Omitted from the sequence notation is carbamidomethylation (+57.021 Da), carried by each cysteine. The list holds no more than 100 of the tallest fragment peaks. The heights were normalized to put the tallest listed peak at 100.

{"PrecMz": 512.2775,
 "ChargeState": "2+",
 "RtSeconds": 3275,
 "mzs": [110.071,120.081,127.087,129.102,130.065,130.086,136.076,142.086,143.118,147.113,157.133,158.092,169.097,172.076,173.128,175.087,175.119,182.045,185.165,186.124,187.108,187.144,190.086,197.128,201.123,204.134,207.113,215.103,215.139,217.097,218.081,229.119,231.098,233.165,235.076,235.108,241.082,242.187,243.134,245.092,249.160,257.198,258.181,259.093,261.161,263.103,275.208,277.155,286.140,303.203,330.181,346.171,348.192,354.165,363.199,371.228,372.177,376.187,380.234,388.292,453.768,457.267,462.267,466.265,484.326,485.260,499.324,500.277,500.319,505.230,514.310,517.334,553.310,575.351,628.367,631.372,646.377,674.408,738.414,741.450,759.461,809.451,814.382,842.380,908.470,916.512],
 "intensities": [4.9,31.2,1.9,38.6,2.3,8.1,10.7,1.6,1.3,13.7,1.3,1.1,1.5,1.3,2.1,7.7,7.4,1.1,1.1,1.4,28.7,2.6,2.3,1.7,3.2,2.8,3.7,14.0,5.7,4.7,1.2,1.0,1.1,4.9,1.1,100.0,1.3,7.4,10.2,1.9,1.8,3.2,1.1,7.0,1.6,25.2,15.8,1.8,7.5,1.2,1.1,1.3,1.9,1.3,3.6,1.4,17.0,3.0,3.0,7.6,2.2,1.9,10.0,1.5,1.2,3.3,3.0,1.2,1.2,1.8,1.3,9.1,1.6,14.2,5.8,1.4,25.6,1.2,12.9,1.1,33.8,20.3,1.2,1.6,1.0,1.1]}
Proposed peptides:
  DVAYLVTSR (confidence 0.99)
Modifications: none
Theoretical neutral mass: 1022.5397 Da
Mass error: +0.8 ppm
Intensity explained: 22%
Cleavages seen: 6 of 8
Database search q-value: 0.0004
Observed mass: 1022.540 Da
Order not shown by the fragments: D1-V2, T7-S8
Marked peaks:
immonium Y: 136.076
y1-NH3: 158.092
y1: 175.119
a2: 187.108
b2: 215.103
b3: 286.140
y3-NH3: 346.171
internal-AYL: 348.192
y3: 363.199
y4: 462.267
y5: 575.351
y6: 738.414
y7: 809.451

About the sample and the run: The digest was prepared with trypsin. These are HCD spectra acquired on Orbitrap Exploris 480.